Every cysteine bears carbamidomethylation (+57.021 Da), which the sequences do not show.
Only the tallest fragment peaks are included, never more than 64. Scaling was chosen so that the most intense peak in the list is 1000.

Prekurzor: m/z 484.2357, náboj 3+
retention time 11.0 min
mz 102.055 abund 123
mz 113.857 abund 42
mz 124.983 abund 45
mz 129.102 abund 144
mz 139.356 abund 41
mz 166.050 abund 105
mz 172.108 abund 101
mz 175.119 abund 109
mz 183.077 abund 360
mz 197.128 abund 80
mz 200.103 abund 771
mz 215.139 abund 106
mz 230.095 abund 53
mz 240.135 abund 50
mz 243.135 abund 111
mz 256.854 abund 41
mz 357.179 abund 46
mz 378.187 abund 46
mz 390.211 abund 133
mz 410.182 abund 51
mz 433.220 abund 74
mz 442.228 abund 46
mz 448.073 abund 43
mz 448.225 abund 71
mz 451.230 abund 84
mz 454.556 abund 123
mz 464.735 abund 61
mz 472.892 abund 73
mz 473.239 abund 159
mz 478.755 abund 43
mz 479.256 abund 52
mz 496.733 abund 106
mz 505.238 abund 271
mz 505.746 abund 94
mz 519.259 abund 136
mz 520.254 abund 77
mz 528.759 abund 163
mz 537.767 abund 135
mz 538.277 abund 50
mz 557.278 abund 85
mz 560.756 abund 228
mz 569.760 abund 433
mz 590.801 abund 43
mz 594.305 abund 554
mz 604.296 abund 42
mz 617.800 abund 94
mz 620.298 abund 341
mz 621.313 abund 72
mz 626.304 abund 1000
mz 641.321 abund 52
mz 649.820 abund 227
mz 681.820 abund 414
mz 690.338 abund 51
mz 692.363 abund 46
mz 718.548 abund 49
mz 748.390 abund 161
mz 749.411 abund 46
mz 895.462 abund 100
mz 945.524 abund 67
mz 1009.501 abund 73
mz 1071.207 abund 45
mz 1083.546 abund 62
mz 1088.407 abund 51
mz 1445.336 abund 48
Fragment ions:
175.119  y1 +R
390.211  y3 +SQ
519.259  y4 +E
620.298  y5 +T
748.390  y6 +K
448.225  y7++ +M[+15.9949]
505.238  y8++ +N
569.760  y9++ +E
626.304  y10++ +L
690.338  y11++ +Q
200.103  b2 +AQ
442.228  b4 +LE
473.239  y8-CH4SO++
496.733  y8-NH3++
560.756  y9-H2O++
594.305  y10-CH4SO++
617.800  y10-NH3++
681.820  y11-NH3++
183.077  b2-NH3
172.108  a2
215.139  int LE-CO
243.135  int LE
357.179  int LEN
102.055  immonium E
Rank 1: AQLENM[+15.9949]KTESQR - 99%
Modified residues: oxidation on M6
Calculated monoisotopic mass: 1449.6882 Da
Error: -2.0 ppm
Matched intensity: 67%
Bond coverage: 10 of 11
Measured neutral mass: 1449.685 Da
Order not shown by the fragments: S10-Q11

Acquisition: Species: Homo sapiens. Protein cleavage by trypsin. Fragmentation: HCD.